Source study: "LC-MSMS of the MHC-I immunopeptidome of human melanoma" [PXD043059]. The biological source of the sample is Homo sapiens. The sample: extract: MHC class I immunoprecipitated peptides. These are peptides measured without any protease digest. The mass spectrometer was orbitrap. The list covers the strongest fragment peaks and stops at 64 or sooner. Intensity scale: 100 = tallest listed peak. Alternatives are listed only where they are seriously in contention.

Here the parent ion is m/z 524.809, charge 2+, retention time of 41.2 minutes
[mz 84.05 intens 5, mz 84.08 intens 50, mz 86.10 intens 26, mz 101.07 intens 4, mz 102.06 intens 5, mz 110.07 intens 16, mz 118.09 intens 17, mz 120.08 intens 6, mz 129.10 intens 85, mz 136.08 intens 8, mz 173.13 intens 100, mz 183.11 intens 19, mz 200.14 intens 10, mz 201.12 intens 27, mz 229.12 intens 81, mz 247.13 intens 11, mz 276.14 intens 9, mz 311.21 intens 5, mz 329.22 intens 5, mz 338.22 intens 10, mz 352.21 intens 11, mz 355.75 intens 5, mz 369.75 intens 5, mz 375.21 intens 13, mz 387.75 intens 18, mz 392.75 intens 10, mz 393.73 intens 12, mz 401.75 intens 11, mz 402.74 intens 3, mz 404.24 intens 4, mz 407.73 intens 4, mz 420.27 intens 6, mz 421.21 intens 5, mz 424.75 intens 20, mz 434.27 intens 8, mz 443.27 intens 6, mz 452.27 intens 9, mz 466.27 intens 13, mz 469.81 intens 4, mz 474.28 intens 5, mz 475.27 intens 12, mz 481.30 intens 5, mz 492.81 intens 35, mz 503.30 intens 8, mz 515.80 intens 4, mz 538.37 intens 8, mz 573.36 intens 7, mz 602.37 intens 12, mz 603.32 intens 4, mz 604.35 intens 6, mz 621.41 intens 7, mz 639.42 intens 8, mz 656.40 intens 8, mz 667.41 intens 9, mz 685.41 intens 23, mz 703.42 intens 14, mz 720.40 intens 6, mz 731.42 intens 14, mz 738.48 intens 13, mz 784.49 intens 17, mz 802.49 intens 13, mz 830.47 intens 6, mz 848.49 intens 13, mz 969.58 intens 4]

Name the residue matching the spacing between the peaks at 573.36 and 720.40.
Difference 147.04, in line with methionine (M) with oxidation (residue mass 147.04).

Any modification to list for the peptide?
Yes, this peptide carries oxidation on M4.

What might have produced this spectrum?
SLKM[+15.9949]KVVEV
Confidence in the match: firm
Lower-ranked matches: none

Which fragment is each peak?
118.09: y1+
247.13: y2+
573.36: y5+
720.40: y6+
848.49: y7+
424.75: y7++
481.30: y8++
201.12: b2+
329.22: b3+
604.35: b5+
703.42: b6+
352.21: b6++
802.49: b7+
401.75: b7++
466.27: b8++
229.12: y2-H2O+
656.40: y6-CH4SO+
784.49: y7-CH4SO+
392.75: y7-CH4SO++
183.11: b2-H2O+
311.21: b3-H2O+
639.42: b6-CH4SO+
685.41: b6-H2O+
173.13: a2+
492.81: precursor-CH4SO++
515.80: precursor-H2O++
276.14: int KM[+15.9949]
375.21: int M[+15.9949]KV
404.24: int KM[+15.9949]K
474.28: int M[+15.9949]KVV
503.30: int KM[+15.9949]KV
84.05: imm E-H2O
84.08: imm K-NH3
86.10: imm L/I
102.06: imm E

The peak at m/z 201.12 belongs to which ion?
Identity of m/z 201.12: b2+ - the first 2 residues (SL), charge 1+.

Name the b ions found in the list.
b2, b3, b5, b6, b7 and b8.

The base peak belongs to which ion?
The peak at m/z 173.13 is assigned to a2+, which represents the first 2 residues (SL), charge 1+, minus CO.

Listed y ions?
y1, y2, y5, y6, y7 and y8.